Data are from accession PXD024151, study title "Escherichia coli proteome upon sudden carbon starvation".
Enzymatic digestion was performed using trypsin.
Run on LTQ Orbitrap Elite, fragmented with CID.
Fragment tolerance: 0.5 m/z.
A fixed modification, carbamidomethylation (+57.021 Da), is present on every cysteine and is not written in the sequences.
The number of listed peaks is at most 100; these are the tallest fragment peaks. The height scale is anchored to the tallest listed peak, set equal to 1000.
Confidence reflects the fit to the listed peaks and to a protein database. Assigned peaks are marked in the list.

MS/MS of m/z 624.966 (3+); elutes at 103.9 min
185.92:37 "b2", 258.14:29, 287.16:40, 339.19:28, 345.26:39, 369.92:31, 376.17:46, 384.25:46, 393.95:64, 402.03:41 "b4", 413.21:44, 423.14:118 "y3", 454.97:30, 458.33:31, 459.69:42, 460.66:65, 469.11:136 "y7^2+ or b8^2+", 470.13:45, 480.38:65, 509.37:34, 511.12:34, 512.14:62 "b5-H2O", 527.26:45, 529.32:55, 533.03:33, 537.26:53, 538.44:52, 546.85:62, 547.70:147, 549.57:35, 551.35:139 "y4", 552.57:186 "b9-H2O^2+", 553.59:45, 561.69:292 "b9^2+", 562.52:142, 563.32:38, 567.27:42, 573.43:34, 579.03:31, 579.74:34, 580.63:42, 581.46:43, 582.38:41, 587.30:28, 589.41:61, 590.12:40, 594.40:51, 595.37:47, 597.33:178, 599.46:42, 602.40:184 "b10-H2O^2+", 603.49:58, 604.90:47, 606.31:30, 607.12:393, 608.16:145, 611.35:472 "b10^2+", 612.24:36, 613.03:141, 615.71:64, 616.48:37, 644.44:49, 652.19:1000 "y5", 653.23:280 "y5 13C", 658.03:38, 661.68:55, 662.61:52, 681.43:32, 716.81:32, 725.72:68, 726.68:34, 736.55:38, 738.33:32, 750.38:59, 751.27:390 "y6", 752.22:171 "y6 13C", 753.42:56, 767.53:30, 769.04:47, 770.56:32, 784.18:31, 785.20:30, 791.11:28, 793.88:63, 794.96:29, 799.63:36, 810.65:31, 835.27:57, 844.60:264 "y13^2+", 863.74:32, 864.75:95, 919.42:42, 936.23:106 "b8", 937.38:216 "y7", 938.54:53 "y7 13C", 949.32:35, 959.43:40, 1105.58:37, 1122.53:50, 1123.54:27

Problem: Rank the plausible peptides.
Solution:
* GQTDKQYDWVTQFEK [high]